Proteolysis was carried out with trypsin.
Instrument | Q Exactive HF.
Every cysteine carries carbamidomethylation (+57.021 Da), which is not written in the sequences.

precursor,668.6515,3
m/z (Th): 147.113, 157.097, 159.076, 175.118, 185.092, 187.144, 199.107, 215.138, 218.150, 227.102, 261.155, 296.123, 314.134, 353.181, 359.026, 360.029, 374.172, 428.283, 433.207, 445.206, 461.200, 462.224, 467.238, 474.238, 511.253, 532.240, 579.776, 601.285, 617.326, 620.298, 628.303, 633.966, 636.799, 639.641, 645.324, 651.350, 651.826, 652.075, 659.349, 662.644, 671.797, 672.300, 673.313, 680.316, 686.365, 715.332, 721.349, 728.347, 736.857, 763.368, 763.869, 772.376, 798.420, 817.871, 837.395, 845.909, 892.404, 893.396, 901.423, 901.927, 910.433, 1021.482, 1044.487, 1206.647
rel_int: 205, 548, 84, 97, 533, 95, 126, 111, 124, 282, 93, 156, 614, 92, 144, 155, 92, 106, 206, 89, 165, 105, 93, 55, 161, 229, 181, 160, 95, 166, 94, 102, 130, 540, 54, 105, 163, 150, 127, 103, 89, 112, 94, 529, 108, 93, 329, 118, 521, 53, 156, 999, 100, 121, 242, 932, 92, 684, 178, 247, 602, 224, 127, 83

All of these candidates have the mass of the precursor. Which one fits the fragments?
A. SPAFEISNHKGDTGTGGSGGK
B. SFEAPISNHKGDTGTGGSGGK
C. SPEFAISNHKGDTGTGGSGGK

Chosen: C (SPEFAISNHKGDTGTGGSGGK).

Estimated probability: 99%
Annotation: 147.113 y1+, 157.097 a2+, 159.076 internal TG, 185.092 b2+, 199.107 internal PE-CO, 227.102 internal PE, 261.155 y3+, 296.123 b3-H2O+, 314.134 b3+, 374.172 internal PEF, 433.207 a4+, 445.206 y6-NH3+, 461.200 b4+, 467.238 internal SNHK, 511.253 y12++, 532.240 b5+, 579.776 y13++, 617.326 a6+, 620.298 y8+, 636.799 y14++, 639.641 y20+++, 645.324 b6+, 662.644 parent-H2O+++, 671.797 y15-NH3++, 672.300 y15-NH3++ 13C, 680.316 y15++, 721.349 y9+, 728.347 y16-NH3++, 736.857 y16++, 763.368 y17-H2O++, 763.869 y17-NH3++, 772.376 y17++, 837.395 y18-NH3++, 845.909 y18++, 892.404 b19-NH3++, 893.396 y11+, 901.423 y19-H2O++, 901.927 y19-NH3++, 910.433 y19++, 1021.482 y12+